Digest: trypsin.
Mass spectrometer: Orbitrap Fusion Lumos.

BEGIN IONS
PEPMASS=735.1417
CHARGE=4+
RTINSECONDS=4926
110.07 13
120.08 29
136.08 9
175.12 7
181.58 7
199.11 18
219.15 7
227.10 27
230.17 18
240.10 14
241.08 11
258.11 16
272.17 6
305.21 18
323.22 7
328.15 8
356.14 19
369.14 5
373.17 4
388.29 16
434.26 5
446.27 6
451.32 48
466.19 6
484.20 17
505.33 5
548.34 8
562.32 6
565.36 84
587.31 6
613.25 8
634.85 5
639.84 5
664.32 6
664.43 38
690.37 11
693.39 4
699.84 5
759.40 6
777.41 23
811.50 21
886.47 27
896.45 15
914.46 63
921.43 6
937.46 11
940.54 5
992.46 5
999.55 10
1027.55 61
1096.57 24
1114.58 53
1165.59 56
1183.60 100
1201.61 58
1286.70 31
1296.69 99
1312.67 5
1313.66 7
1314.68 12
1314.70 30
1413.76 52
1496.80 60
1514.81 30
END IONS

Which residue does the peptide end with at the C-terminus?
K (lysine).

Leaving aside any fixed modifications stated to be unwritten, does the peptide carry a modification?
Yes, the following: a TMTpro tag on the N-terminus and a TMTpro tag on K20.

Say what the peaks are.
110.07 is H immonium, 120.08 is F immonium, 199.11 is internal TP, 227.10 is internal PE, 240.10 is internal EQ-H2O, 258.11 is internal EQ, 305.21 is intact tag, 328.15 is internal TPE, 356.14 is internal PEE, 434.26 is b1, 451.32 is y1, 484.20 is internal PEEQ, 548.34 is y2-NH3, 562.32 is b2, 565.36 is y2, 613.25 is internal PEEQE, 664.43 is y3, 690.37 is b3, 759.40 is b4-H2O, 777.41 is b4, 811.50 is y4, 886.47 is a5, 896.45 is b5-H2O, 914.46 is b5, 940.54 is y5, 999.55 is a6, 1027.55 is b6, 1096.57 is b7-H2O, 1114.58 is b7, 1183.60 is b8-H2O, 1201.61 is b8, 1286.70 is a9, 1296.69 is b9-H2O, 1314.70 is b9, 1413.76 is b10, 1496.80 is b11-H2O, 1514.81 is b11

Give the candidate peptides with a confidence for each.
[+304.2071]-EQQSHLSSIVTPEEQEFVNK[+304.2071] (prob. 99%)
Likely interfering peptide: [+304.2071]-FSPDGELYASGSEDGTLR, 3+, precursor 735.69. Ions: 175.12 is y1, 446.27 is y4, 921.43 is y9, 937.46 is b6, 992.46 is y10